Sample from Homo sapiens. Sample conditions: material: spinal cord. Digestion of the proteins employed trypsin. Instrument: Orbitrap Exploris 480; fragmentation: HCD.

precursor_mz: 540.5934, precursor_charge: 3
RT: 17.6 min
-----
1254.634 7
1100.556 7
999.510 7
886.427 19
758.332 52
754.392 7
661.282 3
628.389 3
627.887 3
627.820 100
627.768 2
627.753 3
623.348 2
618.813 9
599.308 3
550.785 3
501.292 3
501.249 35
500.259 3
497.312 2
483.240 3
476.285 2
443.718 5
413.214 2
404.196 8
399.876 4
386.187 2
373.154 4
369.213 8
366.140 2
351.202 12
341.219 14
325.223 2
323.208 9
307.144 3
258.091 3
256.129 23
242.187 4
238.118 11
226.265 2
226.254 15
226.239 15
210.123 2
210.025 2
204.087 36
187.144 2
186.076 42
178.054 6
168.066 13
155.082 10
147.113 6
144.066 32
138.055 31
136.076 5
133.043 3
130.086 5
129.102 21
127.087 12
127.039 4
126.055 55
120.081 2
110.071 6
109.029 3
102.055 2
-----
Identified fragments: 147.113 = y1 | 307.144 = y2 | 404.196 = y3 | 501.249 = y4 | 661.282 = y5 | 758.332 = y6 | 886.427 = y7 | 443.718 = y7++ | 999.510 = y8 | 500.259 = y8++ | 1100.556 = y9 | 550.785 = y9++ | 599.308 = y10++ | 399.876 = y10+++ | 155.082 = b2 | 256.129 = b3 | 369.213 = b4 | 497.312 = b5 | 754.392 = b7 | 129.102 = y1-H2O | 130.086 = y1-NH3 | 386.187 = y3-H2O | 483.240 = y4-H2O | 238.118 = b3-H2O | 351.202 = b4-H2O | 127.087 = a2 | 341.219 = a4 | 138.055 = HexNAc fragment | 144.066 = HexNAc fragment | 168.066 = HexNAc-2H2O | 186.076 = HexNAc-H2O | 204.087 = HexNAc | 366.140 = HexHexNAc | 627.820 = Y0++ | 1254.634 = Y0 | 242.187 = internal IK | 258.091 = internal PC(+57.02) | 133.043 = Imm-C(cam)
Interpretation: GPT(+365.13)IKPC(+57.02)PPC(+57.02)K (prob. 90%)
Mods: O-linked sugar of composition HexNAc1Hex1 on T3, carbamidomethylation on C7 and carbamidomethylation on C10
Precursor error: +0.1 ppm
Explained intensity: 77%
Bonds covered: 10 of 10
Precursor neutral mass: 1618.758 Da
Order taken from the database: none